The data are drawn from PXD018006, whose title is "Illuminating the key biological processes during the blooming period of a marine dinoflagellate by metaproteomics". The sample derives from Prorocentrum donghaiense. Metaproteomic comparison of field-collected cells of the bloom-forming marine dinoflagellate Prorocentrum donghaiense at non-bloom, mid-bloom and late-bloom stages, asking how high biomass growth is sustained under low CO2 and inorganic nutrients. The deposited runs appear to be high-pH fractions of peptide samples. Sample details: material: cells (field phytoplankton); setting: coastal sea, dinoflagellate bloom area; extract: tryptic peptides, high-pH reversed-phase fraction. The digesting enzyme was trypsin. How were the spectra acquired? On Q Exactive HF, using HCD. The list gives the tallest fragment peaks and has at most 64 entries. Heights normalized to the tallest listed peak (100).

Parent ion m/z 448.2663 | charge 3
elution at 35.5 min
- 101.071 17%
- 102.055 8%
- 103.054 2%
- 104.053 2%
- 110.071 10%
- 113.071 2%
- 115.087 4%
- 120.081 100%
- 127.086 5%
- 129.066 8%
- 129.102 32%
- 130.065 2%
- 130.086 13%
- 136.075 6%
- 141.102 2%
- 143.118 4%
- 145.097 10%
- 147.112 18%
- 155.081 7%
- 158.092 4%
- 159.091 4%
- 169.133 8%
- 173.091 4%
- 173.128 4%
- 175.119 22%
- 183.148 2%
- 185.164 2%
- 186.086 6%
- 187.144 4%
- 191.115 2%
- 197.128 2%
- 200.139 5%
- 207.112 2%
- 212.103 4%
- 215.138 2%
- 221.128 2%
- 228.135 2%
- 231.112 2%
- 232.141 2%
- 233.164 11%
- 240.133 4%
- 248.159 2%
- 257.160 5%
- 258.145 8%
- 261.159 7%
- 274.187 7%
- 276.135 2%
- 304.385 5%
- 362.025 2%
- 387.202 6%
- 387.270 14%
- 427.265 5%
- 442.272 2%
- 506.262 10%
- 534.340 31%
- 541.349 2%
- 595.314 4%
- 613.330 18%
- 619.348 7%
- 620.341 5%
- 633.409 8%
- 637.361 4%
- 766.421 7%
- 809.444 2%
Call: KANIEGPVFLVR
Match confidence: 99%
Elemental formula: C62H103N17O16 | Cleavages seen: 8 of 11 | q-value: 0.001 | Source protein: WH1 domain-containing protein (PCOR1329_LOCUS14994, A0ABN9QX16) | Order not fixed by the main ion series: K1-A2, N3-I4, E5-G6
Annotation:
- 101.071 17% = none
- 102.055 8% = imm E
- 103.054 2% = none
- 104.053 2% = none
- 110.071 10% = none
- 113.071 2% = none
- 115.087 4% = none
- 120.081 100% = imm F
- 127.086 5% = internal GP-CO
- 129.066 8% = none
- 129.102 32% = none
- 130.065 2% = none
- 130.086 13% = none
- 136.075 6% = none
- 141.102 2% = none
- 143.118 4% = none
- 145.097 10% = none
- 147.112 18% = none
- 155.081 7% = internal GP
- 158.092 4% = y1-NH3
- 159.091 4% = none
- 169.133 8% = internal PV-CO
- 173.091 4% = none
- 173.128 4% = none
- 175.119 22% = y1
- 183.148 2% = none
- 185.164 2% = none
- 186.086 6% = internal AN
- 187.144 4% = none
- 191.115 2% = none
- 197.128 2% = internal PV
- 200.139 5% = b2
- 207.112 2% = none
- 212.103 4% = none
- 215.138 2% = none
- 221.128 2% = none
- 228.135 2% = internal NI
- 231.112 2% = none
- 232.141 2% = none
- 233.164 11% = internal FL-CO
- 240.133 4% = none
- 248.159 2% = none
- 257.160 5% = y2-NH3
- 258.145 8% = none
- 261.159 7% = internal FL
- 274.187 7% = y2
- 276.135 2% = none
- 304.385 5% = none
- 362.025 2% = none
- 387.202 6% = none
- 387.270 14% = y3
- 427.265 5% = b4
- 442.272 2% = none
- 506.262 10% = none
- 534.340 31% = y4
- 541.349 2% = none
- 595.314 4% = b6-H2O
- 613.330 18% = b6
- 619.348 7% = none
- 620.341 5% = none
- 633.409 8% = y5
- 637.361 4% = none
- 766.421 7% = none
- 809.444 2% = b8